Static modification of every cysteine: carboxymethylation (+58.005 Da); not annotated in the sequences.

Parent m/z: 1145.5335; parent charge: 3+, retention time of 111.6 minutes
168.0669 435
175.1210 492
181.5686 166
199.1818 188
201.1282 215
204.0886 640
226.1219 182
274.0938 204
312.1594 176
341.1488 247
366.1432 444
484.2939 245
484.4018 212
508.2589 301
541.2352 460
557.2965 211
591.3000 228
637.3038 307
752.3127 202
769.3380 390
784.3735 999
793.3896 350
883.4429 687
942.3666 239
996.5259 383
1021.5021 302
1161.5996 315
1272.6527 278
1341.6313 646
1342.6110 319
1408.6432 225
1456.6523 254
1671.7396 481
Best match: EVPENEAPVDTNLIELDTNDDDIVFEDFAR, very likely, 90%
Modifications: none
Calculated monoisotopic mass: 3433.5685 Da
Precursor error: +3.0 ppm
Matched intensity: 47%
Backbone bonds with an ion: 8 of 29
Precursor neutral mass: 3433.579 Da
Order not shown by the fragments: E1-A7, P8-L16, D17-D22, D27-A29
What each peak is:
y1	175.1210
y4	508.2589
y5	637.3038
y6	784.3735
y7	883.4429
y8	996.5259
y14	1671.7396
b7	769.3380
b7-NH3	752.3127
a2	201.1282
int PVD	312.1594
int PEN	341.1488
int PENEA	541.2352

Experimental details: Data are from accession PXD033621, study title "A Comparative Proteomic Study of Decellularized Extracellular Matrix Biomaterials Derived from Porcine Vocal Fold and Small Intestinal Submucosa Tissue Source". The origin of the sample is Sus scrofa. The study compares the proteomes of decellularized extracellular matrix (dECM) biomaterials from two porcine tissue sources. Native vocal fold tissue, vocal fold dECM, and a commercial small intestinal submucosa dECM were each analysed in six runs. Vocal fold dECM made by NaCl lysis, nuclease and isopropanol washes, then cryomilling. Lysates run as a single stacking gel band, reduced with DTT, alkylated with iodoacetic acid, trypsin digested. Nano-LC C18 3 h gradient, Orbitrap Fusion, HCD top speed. Recorded for this sample: material: small intestinal submucosa; treatment: decellularized (commercial). Protein cleavage by trypsin. Instrument used: Orbitrap Fusion.